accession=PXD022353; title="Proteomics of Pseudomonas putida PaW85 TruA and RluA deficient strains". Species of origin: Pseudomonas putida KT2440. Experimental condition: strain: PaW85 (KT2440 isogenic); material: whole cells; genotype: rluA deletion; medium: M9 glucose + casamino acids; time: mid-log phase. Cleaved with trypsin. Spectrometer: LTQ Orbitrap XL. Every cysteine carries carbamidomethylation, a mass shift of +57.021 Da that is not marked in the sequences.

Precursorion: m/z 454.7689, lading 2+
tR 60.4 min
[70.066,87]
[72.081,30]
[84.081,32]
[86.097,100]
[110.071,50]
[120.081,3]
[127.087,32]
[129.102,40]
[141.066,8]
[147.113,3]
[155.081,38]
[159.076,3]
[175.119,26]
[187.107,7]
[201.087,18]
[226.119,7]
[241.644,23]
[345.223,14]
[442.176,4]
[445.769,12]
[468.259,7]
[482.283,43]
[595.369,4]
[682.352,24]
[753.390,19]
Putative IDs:
* EALIHAVR: confident
Mods: none
Calculated mass: 907.5240 Da
Share of listed intensity explained: 48%
Bonds covered: 5 of 7
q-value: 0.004
Organism: Pseudomonas putida
Order taken from the database: E1-A2, A6-V7
Peak labels:
175.12: y1
345.22: y3
482.28: y4
241.64: y4^2
595.37: y5
201.09: b2
72.08: immonium V
86.10: immonium L/I
110.07: immonium H